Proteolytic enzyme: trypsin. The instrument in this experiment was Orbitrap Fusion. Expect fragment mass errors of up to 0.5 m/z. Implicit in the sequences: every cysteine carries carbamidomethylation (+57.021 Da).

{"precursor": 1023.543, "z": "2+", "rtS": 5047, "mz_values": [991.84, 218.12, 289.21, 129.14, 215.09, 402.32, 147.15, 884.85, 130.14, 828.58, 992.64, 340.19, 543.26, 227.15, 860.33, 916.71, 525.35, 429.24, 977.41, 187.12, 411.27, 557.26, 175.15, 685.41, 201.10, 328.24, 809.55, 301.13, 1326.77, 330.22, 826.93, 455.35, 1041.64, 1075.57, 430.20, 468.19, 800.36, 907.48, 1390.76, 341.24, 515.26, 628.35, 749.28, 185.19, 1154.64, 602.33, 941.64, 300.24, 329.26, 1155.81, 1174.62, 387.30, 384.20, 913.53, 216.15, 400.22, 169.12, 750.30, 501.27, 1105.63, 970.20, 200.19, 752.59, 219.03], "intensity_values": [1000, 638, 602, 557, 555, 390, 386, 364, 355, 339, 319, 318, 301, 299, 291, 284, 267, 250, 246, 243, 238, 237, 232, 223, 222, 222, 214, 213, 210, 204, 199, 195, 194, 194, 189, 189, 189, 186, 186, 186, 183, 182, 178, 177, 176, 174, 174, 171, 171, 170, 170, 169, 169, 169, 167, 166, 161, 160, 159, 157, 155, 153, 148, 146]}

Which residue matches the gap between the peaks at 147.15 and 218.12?
The spacing comes out at 70.97. That corresponds to alanine (A), residue mass 71.04.

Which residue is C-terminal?
That is lysine (K).

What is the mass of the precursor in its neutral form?
From (m/z − 1.00728) × 2 we get 2045.071 Da.

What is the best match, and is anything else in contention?
VDLTGGLGDIKIDM[Oxidation]AELAAK (confidence 0.99)

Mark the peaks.
y1 = 147.15; y2 = 218.12; y3 = 289.21; y4 = 402.32; y6 = 602.33; y7 = 749.28; y9 = 977.41; y10 = 1105.63; y13 = 1390.76; y14 2+ = 752.59; y16 2+ = 809.55; y18 2+ = 916.71; b2 = 215.09; b3 = 328.24; b4 = 429.24; b6 = 543.26; b9 = 828.58; y1-H2O = 129.14; y2-H2O = 200.19; y2-NH3 = 201.10; y4-H2O = 384.20; b4-H2O = 411.27; b5-H2O = 468.19; b6-H2O = 525.35; a2 = 187.12; a3 = 300.24; a6 = 515.26; a7 = 628.35; a8 = 685.41; a10 = 913.53; a11 = 1041.64; a12 = 1154.64; a9 or y16-H2O 2+ = 800.36; b10 or b19-H2O 2+ = 941.64

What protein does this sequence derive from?
Fatty acid synthase (MSMEI_4637, I7GCU8), residues 2392 to 2411.

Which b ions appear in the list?
b2, b3, b4, b6 and b9.